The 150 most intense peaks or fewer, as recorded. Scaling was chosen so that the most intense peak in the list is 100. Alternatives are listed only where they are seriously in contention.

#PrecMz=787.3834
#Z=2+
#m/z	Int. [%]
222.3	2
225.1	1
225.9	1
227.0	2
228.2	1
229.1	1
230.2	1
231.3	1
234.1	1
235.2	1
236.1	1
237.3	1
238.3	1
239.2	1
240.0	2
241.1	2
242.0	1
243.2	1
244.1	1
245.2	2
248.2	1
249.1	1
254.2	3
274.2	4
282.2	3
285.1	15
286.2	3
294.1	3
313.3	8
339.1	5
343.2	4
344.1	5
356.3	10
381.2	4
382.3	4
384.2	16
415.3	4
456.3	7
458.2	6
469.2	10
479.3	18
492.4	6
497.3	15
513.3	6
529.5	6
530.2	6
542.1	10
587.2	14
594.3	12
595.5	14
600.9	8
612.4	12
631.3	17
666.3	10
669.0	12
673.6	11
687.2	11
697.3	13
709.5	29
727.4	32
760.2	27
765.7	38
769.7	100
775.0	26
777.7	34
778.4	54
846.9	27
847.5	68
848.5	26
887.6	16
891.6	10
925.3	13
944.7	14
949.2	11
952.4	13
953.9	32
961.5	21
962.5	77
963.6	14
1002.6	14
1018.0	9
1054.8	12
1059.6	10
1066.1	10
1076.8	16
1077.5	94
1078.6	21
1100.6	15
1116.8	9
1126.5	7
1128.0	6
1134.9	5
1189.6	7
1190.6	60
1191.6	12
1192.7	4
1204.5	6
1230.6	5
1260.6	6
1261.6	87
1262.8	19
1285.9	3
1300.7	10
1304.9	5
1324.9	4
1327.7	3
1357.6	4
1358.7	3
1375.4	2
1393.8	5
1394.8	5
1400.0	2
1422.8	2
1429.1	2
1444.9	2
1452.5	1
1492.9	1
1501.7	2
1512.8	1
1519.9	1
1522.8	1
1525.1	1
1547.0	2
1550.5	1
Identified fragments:
mz,ion
1077.5,y8
1261.6,y10
962.5,y7
847.5,y6
1190.6,y9
778.4,precursor-H2O 2+
727.4,b8
709.5,y12 2+ or b8-H2O
848.5,y6 iso1
1078.6,y8 iso1
1262.8,y10 iso1
479.3,b6-H2O
631.3,y10 2+
384.2,b5
497.3,b6
963.6,y7 iso1
587.2,y4
1191.6,y9 iso1
612.4,b7
356.3,a5
1059.6,y8-H2O
313.3,b4
458.2,y3
1230.6,b12
1393.8,b13
344.1,y2
1394.8,b13 iso1
Assignment: GVGVALDDPYENYR(+6)
Est. probability: 0.99
Elemental formula: C63[13C]6H102N18O24
Monoisotopic mass: 1572.7516 Da
Protein match: Calcium homeostasis endoplasmic reticulum protein (CHERP, Q8IWX8)
Organism: Homo sapiens

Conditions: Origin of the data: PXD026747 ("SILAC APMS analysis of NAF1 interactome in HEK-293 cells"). The sample comes from Homo sapiens. Digestion enzyme: trypsin. The spectra were recorded on LTQ Orbitrap Elite. Fragment masses are of low resolution, good to about 0.5 m/z.